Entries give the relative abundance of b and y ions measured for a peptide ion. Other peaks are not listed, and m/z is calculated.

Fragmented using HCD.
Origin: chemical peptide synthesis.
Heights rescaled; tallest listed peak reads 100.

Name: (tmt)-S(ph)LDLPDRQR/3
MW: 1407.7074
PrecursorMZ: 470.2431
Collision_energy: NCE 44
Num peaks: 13
175.119 62 y1
230.143 78 y3²⁺
287.656 4 y4²⁺
303.178 38 y2
336.183 49 y5²⁺
392.725 100 y6²⁺
397.169 16 b1
450.238 5 y7²⁺
459.279 10 y3
506.780 2 y8²⁺
574.306 2 y4
625.280 15 b3
671.358 6 y5

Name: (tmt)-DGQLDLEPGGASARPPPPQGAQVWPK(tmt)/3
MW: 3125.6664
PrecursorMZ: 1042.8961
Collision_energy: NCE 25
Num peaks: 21
345.197 27 b1
376.276 9 y1
473.328 96 y2
530.277 12 b3
643.361 11 b4
659.408 25 y3
668.882 6 y10²⁺
758.388 59 b5
765.935 27 y12²⁺
798.913 47 b14²⁺
871.472 18 b6
923.020 6 y15²⁺
1000.515 90 b7
1064.087 100 y19²⁺
1128.608 15 y20²⁺
1185.150 60 y21²⁺
1234.640 27 b23²⁺
1242.663 12 y22²⁺
1327.680 37 b24²⁺
1391.745 12 y25²⁺
1530.863 15 y12

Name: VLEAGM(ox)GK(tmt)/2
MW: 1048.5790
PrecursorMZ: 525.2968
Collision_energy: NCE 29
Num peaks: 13
213.160 94 b2
319.181 10 y4²⁺
342.202 46 b3
354.699 12 y5²⁺
376.276 23 y1
413.239 7 b4
419.221 37 y6²⁺
433.297 100 y2
475.763 29 y7²⁺
580.333 33 y3
637.354 91 y4
708.391 92 y5
837.434 51 y6